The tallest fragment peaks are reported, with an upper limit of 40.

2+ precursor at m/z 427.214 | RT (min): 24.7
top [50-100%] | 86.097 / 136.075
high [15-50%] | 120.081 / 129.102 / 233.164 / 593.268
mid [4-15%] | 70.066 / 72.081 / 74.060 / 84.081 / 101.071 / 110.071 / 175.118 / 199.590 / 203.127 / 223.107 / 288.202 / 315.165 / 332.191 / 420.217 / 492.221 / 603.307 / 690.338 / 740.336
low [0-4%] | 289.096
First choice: IFTC[+57.0215]QGK, 98%
Backbone bonds with an ion: 4 of 6
Observed mass: 852.413 Da
Order not fixed by the main ion series: Q5-K7
Identified fragments: {"immonium L/I": 86.10, "immonium F": 120.08, "y(5)": 593.27, "a(2)": 233.16, "y(1)-H2O": 129.10, "immonium Q": 101.07, "immonium K-NH3": 84.08, "y(3)-NH3": 315.17, "y(6)": 740.34, "immonium T": 74.06, "y(3)": 332.19, "y(4)": 492.22, "int C[+57.0215]Q": 289.10}

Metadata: Sample: Bos taurus. Protein cleavage by trypsin. MS instrument: Q Exactive.